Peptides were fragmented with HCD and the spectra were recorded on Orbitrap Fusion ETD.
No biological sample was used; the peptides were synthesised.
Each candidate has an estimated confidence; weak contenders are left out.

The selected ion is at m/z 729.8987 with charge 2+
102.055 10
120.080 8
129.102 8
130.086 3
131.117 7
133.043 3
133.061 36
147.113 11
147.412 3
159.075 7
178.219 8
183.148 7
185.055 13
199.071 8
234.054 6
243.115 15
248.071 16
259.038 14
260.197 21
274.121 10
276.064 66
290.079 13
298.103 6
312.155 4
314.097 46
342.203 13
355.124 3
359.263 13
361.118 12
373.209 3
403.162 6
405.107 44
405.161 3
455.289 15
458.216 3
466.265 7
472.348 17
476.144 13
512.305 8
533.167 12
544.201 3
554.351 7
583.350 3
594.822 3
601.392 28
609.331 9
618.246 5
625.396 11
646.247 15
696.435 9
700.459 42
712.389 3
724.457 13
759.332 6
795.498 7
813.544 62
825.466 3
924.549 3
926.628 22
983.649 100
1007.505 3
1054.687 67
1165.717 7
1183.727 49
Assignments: 147.113: y1; 260.197: y2; 359.263: y3; 472.348: y4; 601.392: y5; 700.459: y6; 813.544: y7; 926.628: y8; 983.649: y9; 1054.687: y10; 1183.727: y11; 276.064: b2; 405.107: b3; 476.144: b4; 533.167: b5; 646.247: b6; 759.332: b7; 129.102: y1-H2O; 130.086: y1-NH3; 1165.717: y11-H2O; 248.071: a2; 618.246: a6; 290.079: int C[+57.0215]E; 342.203: int LVE; 361.118: int C[+57.0215]EA; 455.289: int LLVE; 102.055: imm(E); 133.043: imm(C(cam))
First choice: DC[+57.0215]EAGLLVELVLK (99%)
Elemental formula: C64H111N15O21S | Error: +2.0 ppm | Bond coverage: 11 of 12 | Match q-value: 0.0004 | Measured neutral mass: 1457.783 Da | Termini: one end was not made by the enzyme | Order not fixed by the main ion series: D1-C2